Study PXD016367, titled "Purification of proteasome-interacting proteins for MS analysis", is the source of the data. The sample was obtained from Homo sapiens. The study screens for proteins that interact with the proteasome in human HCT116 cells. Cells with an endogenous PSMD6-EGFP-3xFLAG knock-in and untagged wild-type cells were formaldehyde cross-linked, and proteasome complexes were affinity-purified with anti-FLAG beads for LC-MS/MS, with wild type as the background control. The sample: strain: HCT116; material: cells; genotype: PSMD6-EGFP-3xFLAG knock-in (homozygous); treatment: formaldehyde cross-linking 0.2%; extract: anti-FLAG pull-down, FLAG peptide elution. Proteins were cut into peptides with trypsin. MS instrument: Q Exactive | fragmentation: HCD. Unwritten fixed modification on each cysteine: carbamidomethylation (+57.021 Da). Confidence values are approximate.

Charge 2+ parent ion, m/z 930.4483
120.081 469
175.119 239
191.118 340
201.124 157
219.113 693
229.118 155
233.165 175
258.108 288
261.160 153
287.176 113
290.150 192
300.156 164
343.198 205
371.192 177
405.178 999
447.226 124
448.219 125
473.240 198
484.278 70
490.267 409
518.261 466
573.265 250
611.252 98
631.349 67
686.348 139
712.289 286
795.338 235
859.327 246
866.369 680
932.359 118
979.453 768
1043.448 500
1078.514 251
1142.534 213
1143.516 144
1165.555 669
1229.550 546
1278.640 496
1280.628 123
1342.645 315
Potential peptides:
- FAADIISVLAM[Oxidation]TM[Dioxidation]SGER, probability 0.90
Bonds covered: 12 of 16
Neutral mass: 1858.882 Da
Annotation:
F immonium 120.08
y1 175.12
a2 191.12
int. IS 201.12
b2 219.11
int. DI 229.12
int. AAD 258.11
b3 290.15
int. ADI 300.16
int. AADI 371.19
b4 405.18
y4 448.22
a5 490.27
b5 518.26
y5 611.25
b6 631.35
y6 712.29
y7 859.33
y8-CH4SO 866.37
y9-CH4SO 979.45
y9 1043.45
y10-CH4SO 1078.51
y10 1142.53
y11-CH4SO 1165.56
y11 1229.55
y12-CH4SO 1278.64
y12 1342.65